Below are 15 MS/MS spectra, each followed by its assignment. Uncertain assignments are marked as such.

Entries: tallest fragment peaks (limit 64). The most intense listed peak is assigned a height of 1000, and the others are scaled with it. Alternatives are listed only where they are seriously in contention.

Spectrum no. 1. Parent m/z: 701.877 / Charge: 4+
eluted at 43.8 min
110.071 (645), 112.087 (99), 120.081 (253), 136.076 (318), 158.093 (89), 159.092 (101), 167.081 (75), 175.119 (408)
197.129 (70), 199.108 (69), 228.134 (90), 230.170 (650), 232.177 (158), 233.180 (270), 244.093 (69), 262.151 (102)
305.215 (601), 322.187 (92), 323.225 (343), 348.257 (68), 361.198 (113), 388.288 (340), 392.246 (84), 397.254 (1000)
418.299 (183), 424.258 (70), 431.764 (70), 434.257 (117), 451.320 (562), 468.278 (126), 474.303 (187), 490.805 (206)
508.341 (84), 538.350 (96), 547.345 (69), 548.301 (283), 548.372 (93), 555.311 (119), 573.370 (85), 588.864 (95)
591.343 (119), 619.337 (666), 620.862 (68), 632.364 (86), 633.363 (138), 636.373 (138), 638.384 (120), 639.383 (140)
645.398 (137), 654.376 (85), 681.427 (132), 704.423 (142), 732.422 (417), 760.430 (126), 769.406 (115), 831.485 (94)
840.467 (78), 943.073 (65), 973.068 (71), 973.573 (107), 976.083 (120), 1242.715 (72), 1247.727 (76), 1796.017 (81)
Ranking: unassigned

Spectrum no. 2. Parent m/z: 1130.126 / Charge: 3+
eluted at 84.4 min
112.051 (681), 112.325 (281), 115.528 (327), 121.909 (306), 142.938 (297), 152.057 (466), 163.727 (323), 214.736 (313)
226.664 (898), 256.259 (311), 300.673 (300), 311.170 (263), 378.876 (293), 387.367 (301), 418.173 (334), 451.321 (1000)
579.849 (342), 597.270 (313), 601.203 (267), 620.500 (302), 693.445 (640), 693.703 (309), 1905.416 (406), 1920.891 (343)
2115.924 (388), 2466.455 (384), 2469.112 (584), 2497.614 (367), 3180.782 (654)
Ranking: unidentified

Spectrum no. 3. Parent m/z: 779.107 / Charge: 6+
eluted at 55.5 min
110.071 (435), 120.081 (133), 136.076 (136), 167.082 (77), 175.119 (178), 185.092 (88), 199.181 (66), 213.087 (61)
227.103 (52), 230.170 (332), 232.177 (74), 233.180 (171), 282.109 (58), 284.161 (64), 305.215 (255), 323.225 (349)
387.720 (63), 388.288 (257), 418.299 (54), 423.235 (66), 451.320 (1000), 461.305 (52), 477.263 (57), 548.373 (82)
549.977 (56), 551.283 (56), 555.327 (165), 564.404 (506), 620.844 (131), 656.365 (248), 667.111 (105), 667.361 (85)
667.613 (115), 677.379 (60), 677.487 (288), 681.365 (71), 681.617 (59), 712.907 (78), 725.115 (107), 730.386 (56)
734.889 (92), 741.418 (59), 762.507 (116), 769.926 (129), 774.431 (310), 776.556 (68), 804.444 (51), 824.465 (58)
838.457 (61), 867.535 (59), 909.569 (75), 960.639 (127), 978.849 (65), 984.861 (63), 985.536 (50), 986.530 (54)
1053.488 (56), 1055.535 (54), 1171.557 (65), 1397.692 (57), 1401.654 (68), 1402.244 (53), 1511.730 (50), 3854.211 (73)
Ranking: no confident match

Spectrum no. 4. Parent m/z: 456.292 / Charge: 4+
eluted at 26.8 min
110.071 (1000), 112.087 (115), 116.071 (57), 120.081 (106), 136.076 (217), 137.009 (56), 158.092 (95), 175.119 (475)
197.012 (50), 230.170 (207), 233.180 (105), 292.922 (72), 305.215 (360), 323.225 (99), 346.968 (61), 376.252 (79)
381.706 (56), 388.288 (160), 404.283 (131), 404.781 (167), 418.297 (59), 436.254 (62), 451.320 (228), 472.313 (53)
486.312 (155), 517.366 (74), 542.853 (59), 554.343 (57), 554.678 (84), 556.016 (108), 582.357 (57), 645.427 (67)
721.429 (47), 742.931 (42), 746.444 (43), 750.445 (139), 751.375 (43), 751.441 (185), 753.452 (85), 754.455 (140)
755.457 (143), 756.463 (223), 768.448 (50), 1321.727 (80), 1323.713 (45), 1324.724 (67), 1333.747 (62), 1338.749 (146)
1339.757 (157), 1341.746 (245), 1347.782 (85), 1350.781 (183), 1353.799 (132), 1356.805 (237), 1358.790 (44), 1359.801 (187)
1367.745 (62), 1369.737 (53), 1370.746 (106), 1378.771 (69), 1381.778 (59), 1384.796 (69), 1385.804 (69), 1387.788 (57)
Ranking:
* (tmtpro)-AK(tmtpro)YIMK(tmtpro)R - 75%
Matched peaks: 112.087 imm(R-NH3) | 136.076 imm(Y) | 158.092 y1-NH3 | 175.119 y1 | 305.215 whole tag | 376.252 b1 | 404.781 b2++ | 486.312 b3++ | 542.853 b4++ | 721.429 y3-NH3

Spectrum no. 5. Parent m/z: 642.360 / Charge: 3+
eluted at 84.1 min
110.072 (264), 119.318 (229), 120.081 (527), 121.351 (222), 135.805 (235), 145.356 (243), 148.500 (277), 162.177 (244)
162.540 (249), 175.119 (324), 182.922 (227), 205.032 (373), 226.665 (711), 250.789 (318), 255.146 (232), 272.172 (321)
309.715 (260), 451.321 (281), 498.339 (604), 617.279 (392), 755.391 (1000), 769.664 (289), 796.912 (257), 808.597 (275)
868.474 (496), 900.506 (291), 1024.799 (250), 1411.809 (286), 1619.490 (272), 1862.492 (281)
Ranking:
* (tmtpro)-AYSELMVLTDLLPR - 90%
PTMs: a TMTpro tag on the N-terminus | Molecular formula: C81[13C]7H146N18[15N]2O25S | Explained intensity: 29% | Backbone bonds with an ion: 5 of 13
Matched peaks: 175.119 y1 | 255.146 y2-NH3 | 272.172 y2 | 498.339 y4 | 755.391 b4 | 868.474 b5

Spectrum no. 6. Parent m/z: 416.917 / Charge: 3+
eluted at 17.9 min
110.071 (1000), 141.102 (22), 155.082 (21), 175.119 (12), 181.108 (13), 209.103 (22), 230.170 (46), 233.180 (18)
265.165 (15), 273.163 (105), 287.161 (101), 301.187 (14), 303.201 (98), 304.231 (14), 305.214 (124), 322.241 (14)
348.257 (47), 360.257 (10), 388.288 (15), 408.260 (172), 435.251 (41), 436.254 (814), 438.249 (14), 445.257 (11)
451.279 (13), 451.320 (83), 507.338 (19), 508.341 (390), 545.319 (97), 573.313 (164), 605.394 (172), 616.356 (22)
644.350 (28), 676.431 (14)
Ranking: unidentified

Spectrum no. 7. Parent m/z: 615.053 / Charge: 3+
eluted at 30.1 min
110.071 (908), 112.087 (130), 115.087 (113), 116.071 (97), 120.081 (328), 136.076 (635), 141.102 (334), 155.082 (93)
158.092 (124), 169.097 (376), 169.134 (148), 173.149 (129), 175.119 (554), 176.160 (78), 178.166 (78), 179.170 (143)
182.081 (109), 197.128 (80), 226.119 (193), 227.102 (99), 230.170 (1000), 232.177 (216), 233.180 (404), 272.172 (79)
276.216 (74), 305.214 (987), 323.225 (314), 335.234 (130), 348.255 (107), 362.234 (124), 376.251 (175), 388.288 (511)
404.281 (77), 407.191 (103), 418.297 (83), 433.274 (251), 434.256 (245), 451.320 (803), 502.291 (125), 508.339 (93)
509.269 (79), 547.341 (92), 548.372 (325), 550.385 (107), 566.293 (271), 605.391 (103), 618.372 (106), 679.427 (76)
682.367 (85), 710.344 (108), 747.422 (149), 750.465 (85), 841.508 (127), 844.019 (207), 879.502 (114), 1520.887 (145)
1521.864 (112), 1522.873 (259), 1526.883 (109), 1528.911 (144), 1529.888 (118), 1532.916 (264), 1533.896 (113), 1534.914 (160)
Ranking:
* (tmtpro)-AGK(tmtpro)VEAEVK(tmtpro) - 90%
PTMs: a TMTpro tag on the N-terminus, a TMTpro tag on K3 and a TMTpro tag on K9 | Molecular formula: C64[13C]21H146N14[15N]6O23 | Explained intensity: 20% | Backbone bonds with an ion: 7 of 8
Matched peaks: 305.214 whole tag | 348.255 a1 | 376.251 b1 | 433.274 b2 | 451.320 y1 | 547.341 b5++ | 550.385 y2 | 679.427 y3 | 750.465 y4 | 879.502 y5

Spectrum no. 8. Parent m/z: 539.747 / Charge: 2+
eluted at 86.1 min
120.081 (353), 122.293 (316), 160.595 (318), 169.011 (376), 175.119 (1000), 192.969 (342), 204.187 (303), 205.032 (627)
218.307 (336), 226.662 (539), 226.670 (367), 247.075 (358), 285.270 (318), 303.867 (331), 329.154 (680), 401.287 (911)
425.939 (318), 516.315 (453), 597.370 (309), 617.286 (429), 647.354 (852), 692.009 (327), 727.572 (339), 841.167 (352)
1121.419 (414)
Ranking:
* (ac)-M(ox)GNCVGRQR - 35%
Matched peaks: 175.119 y1 | 247.075 b2

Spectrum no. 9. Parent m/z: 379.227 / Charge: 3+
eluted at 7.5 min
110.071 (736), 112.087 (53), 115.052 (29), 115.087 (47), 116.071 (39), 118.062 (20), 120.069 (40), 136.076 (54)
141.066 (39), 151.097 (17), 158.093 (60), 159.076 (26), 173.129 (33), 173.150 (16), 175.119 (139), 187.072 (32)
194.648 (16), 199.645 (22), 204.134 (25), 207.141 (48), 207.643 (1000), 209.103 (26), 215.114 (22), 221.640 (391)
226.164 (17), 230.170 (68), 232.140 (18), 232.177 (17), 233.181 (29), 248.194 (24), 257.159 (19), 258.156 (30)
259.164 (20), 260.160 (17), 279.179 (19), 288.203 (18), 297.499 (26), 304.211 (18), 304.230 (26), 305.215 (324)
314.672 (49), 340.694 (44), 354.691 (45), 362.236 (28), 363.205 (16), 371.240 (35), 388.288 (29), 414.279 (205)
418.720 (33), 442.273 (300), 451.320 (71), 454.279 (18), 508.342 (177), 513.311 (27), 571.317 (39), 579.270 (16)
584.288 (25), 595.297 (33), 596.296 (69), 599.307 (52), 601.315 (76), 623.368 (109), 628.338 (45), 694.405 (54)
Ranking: no peptide assigned

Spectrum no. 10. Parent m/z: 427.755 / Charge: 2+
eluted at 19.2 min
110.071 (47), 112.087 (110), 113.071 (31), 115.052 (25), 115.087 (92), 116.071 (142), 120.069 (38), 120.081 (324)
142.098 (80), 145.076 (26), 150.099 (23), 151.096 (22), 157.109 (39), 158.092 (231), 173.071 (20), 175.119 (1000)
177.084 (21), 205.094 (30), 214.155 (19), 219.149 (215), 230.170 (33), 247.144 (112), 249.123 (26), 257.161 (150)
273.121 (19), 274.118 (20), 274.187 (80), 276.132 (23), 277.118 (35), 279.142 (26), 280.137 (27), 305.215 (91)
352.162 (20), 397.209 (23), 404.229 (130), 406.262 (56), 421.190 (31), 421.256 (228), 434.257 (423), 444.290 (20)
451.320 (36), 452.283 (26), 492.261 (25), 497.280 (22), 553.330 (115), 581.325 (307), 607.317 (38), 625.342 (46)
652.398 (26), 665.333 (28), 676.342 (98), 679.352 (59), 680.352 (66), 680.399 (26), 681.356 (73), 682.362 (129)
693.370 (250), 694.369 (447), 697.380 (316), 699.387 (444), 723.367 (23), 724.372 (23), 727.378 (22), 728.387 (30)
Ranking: unknown

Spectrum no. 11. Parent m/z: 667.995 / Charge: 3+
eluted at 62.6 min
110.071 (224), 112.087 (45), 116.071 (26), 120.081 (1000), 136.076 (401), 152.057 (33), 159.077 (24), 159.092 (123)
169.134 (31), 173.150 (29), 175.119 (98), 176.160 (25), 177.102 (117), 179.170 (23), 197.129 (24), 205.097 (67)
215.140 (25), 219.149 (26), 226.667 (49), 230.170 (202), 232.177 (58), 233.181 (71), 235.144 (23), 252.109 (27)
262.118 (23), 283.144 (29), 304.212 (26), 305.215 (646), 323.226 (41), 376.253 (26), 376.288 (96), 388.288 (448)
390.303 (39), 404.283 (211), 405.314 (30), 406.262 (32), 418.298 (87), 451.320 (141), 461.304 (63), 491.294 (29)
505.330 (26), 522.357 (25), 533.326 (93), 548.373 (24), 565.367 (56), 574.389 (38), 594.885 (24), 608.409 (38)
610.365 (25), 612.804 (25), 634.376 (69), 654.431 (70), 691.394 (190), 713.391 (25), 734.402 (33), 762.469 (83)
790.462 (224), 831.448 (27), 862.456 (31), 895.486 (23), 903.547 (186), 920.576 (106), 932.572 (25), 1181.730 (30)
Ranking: unknown

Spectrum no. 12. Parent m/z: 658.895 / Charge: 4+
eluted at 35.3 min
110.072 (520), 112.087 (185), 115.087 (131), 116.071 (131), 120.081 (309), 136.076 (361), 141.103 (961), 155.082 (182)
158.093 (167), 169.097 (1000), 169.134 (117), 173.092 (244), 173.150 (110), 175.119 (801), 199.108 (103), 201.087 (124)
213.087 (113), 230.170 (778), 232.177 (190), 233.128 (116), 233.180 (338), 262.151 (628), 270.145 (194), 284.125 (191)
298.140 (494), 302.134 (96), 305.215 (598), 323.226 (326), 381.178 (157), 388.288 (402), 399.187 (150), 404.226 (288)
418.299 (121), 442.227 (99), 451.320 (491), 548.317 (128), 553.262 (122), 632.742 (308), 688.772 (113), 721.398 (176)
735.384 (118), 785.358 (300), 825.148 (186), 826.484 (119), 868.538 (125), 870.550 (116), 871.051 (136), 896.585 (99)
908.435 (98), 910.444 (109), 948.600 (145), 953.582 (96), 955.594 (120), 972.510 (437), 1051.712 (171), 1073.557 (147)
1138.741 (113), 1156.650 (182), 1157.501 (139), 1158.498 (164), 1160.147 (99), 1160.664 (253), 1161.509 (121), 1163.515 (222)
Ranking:
* (tmtpro)-K(tmtpro)YGGLK(tmtpro)TPTQLEGATR - 75%
Matched peaks: 112.087 imm(R-NH3) | 136.076 imm(Y) | 158.093 y1-NH3 | 175.119 y1 | 305.215 whole tag | 404.226 y4 | 870.550 b8-H2O++ | 871.051 b8-NH3++ | 972.510 y9 | 1073.557 y10

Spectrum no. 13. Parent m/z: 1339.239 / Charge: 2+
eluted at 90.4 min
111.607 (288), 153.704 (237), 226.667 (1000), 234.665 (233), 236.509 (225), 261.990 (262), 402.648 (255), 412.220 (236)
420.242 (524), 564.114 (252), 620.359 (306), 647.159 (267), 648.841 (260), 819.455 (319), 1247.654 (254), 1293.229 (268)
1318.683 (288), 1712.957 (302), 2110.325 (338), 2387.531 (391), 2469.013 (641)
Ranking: no confident match

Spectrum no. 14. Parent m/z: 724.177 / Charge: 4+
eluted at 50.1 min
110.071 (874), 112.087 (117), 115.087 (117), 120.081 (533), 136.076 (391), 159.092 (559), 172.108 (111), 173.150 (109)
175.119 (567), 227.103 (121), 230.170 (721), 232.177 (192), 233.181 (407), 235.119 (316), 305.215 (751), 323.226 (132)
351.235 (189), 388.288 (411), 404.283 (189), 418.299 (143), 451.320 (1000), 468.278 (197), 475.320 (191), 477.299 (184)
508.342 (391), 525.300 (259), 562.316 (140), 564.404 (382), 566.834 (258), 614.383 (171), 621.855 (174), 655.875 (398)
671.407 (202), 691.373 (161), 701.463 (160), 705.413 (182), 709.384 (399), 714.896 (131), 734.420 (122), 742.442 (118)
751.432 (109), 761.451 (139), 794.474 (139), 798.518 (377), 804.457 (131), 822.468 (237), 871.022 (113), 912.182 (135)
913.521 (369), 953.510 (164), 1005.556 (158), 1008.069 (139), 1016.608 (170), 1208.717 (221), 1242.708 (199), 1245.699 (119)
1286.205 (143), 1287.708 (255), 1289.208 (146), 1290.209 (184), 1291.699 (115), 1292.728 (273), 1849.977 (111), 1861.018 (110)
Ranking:
* (tmtpro)-VAMGAFDK(tmtpro)TRPVVAAGAVGLAQR - 65%
Matched peaks: 112.087 imm(R-NH3) | 120.081 imm(F) | 175.119 y1 | 305.215 whole tag | 404.283 b1 | 475.320 b2 | 734.420 b5 | 913.521 y10 | 1208.717 y13 | 1245.699 y22++

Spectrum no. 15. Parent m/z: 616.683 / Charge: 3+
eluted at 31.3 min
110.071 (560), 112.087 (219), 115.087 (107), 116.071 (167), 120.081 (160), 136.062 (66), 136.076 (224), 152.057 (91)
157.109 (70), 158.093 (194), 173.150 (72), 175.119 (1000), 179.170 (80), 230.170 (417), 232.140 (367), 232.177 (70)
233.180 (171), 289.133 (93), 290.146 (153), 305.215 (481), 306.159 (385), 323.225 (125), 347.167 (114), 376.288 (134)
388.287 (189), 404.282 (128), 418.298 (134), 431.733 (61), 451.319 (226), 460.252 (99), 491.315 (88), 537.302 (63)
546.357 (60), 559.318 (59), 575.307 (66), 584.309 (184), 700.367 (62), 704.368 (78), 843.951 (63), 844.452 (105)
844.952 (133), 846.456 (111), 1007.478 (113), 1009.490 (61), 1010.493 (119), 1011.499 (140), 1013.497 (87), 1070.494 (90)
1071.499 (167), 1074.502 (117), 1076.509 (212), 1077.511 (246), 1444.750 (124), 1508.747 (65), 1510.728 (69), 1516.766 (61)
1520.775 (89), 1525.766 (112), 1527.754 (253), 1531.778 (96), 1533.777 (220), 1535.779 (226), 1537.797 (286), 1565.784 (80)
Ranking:
* (tmtpro)-VSFTGK(tmtpro)QGEMR - 55%
Matched peaks: 112.087 imm(R-NH3) | 120.081 imm(F) | 157.109 y1-H2O | 158.093 y1-NH3 | 175.119 y1 | 289.133 y2-NH3 | 305.215 whole tag | 306.159 y2 | 376.288 a1 | 404.282 b1 | 491.315 b2 | 1444.750 y10

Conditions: Organism(s): Homo sapiens. Sample details: strain: LNCaP; material: nuclear lysate. The digesting enzyme was trypsin. Instrument used: Orbitrap Exploris 480. Fragmentation used: HCD.